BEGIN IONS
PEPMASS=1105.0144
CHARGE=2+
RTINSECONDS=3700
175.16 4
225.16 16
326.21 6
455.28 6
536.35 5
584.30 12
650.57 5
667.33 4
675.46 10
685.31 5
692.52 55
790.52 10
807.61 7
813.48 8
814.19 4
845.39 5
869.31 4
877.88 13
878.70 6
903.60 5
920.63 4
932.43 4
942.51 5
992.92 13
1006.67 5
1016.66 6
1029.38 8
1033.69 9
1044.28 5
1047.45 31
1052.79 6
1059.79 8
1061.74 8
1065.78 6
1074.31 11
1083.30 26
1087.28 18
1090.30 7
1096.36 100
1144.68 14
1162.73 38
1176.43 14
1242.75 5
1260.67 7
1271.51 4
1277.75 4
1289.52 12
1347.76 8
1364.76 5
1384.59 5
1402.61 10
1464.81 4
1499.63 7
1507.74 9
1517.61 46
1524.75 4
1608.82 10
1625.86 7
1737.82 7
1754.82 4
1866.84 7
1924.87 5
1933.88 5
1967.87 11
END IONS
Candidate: SHTEETC(cam)SDELIDFLRTR, probability 0.99
Modified residues: carbamidomethylation on C7
Calculated mass: 2208.0117 Da
Error: +1.1 ppm
Intensity explained: 82%
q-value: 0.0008
From protein: Cytochrome b-c1 complex subunit 6 (UQCRH, A0ABM5G7Q4)
Position in protein: 58-75
Organism: Pogona vitticeps
Peak labels: 175.16 [y1], 692.52 [y5], 807.61 [y6], 920.63 [y7], 1033.69 [y8], 1162.73 [y9], 1277.75 [y10], 1364.76 [y11], 1524.75 [y12], 1625.86 [y13], 813.48 [y13++], 1754.82 [y14], 877.88 [y14++], 942.51 [y15++], 992.92 [y16++], 1061.74 [y17++], 225.16 [b2], 326.21 [b3], 455.28 [b4], 584.30 [b5], 685.31 [b6], 845.39 [b7], 932.43 [b8], 1047.45 [b9], 1176.43 [b10], 1289.52 [b11], 1402.61 [b12], 1517.61 [b13], 1933.88 [b16], 675.46 [y5-NH3], 790.52 [y6-NH3], 903.60 [y7-NH3], 1016.66 [y8-NH3], 1144.68 [y9-H2O], 1260.67 [y10-NH3], 1347.76 [y11-NH3], 1507.74 [y12-NH3], 1608.82 [y13-NH3], 1737.82 [y14-NH3], 1866.84 [y15-NH3], 1967.87 [y16-NH3], 667.33 [b6-H2O], 1029.38 [b9-H2O], 1271.51 [b11-H2O], 1384.59 [b12-H2O], 1499.63 [b13-H2O], 1096.36 [prec-H2O++]

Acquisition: The biological material was derived from Pogona vitticeps. Protein digestion was performed with trypsin. The instrument in this experiment was Orbitrap Fusion Lumos. Fragment m/z values are accurate only to about 0.5.